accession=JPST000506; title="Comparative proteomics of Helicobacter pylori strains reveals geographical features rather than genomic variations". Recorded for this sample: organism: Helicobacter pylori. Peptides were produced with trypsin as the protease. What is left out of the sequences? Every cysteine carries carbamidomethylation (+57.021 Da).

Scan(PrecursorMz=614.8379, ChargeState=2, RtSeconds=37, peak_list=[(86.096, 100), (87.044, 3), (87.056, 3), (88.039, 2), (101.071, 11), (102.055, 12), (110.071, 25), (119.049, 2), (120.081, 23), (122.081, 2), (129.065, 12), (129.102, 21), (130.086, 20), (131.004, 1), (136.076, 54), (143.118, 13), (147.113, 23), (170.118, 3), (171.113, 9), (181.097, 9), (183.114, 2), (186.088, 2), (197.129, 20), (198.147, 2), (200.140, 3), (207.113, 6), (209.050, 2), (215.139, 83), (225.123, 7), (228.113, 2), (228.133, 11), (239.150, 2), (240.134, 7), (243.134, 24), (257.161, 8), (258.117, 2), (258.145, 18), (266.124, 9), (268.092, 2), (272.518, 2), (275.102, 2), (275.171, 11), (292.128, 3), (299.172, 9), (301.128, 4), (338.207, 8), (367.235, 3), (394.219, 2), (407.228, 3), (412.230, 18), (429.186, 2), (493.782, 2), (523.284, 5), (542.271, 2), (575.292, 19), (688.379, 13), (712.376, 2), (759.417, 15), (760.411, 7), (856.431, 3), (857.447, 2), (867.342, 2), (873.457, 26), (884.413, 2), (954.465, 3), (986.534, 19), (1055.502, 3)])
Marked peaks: 147.113 y1, 275.171 y2, 412.230 y3, 575.292 y4, 688.379 y5, 759.417 y6, 873.457 y7, 986.534 y8, 243.134 b2, 129.102 y1-H2O, 130.086 y1-NH3, 257.161 y2-H2O, 258.145 y2-NH3, 394.219 y3-H2O, 856.431 y7-NH3, 225.123 b2-H2O, 338.207 b3-H2O, 523.284 b5-H2O, 102.055 a1, 215.139 a2, 186.088 internal NA, 200.140 internal LN-CO, 228.133 internal LN, 266.124 internal HQ, 299.172 internal LNA, 301.128 internal YH, 429.186 internal YHQ, 542.271 internal LYHQ, 86.096 imm. L/I, 87.056 imm. N, 101.071 imm. Q, 110.071 imm. H, 136.076 imm. Y
Suggested sequence: EILNALYHQK
Conf.: very strong
Other possibilities: none
Molecular formula: C56H89N15O16 | Monoisotopic mass: 1227.6612 Da | Intensity explained: 79% | Backbone bonds with an ion: 8 of 9 | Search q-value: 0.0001 | From protein: Anthranilate phosphoribosyltransferase (trpD, P56737) | Position in protein: 3-12 | Organism: Helicobacter pylori | Observed mass: 1227.661 Da